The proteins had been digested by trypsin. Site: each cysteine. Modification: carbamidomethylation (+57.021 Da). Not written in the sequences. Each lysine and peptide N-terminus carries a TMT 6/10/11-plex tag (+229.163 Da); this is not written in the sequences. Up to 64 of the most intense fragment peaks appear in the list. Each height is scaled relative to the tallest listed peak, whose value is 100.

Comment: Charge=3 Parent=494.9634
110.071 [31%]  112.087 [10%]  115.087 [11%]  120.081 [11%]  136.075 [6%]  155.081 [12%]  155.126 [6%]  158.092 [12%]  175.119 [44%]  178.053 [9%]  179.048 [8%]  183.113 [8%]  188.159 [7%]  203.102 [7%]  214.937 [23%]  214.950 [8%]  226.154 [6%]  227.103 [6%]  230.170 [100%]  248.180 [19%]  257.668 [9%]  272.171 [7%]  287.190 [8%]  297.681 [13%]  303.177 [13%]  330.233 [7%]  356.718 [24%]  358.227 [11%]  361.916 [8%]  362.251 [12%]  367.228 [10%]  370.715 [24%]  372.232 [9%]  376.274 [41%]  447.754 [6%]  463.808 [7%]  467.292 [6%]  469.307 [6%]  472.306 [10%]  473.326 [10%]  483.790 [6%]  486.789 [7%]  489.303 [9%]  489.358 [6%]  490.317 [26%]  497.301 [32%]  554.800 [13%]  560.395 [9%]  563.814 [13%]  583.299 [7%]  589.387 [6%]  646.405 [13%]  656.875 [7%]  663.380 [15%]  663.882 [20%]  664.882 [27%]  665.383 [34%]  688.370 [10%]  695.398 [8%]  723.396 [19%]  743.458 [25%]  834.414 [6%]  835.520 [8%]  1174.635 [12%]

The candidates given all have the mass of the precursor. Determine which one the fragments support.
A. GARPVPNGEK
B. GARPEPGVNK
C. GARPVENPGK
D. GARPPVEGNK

Best fit: B

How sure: very high, 99%
Peak annotations:
112.087 → imm R-NH3
230.170 → cleaved tag
257.668 → b3++
287.190 → b1
297.681 → b4-NH3++
330.233 → a2
358.227 → b2
370.715 → b5++
372.232 → y5++
376.274 → y1
447.754 → b7++
472.306 → y2-H2O
490.317 → y2
497.301 → b3-NH3
589.387 → y3
646.405 → y4
723.396 → b5-NH3
743.458 → y5